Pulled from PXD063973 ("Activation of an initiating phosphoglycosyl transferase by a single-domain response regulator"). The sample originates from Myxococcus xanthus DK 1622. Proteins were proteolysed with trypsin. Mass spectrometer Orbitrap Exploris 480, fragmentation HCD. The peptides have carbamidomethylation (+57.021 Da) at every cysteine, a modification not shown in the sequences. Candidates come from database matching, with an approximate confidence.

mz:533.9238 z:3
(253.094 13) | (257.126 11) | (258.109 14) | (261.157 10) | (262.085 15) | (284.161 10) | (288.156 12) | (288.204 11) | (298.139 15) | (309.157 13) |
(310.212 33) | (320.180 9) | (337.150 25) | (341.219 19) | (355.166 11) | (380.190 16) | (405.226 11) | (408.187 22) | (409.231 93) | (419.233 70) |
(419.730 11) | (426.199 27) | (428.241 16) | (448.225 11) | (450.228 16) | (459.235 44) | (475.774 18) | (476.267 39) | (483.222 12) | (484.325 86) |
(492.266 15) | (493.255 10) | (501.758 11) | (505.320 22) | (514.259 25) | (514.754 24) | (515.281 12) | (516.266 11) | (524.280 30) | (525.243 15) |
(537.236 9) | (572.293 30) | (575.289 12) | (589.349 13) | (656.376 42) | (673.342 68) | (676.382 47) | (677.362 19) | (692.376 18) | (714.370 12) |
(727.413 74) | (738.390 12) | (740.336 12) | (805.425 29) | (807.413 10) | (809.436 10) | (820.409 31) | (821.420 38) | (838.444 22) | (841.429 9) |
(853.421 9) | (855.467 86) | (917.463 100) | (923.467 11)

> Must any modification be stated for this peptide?
Nope.

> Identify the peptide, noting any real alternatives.
EAGPAEQPFTYPHR
Reliability: high
Next best: -

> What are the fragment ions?
ion	m/z
b3+	258.109
internal-PAE	298.139
b4-H2O+	337.150
b5-H2O+	408.187
y3+	409.231
b5+	426.199
y11+++	448.225
y7-H2O++	450.228
y7++	459.235
y8-H2O++	514.259
y8-NH3++	514.754
b6-H2O+	537.236
y4+	572.293
y5+	673.342
y6+	820.409
y7+	917.463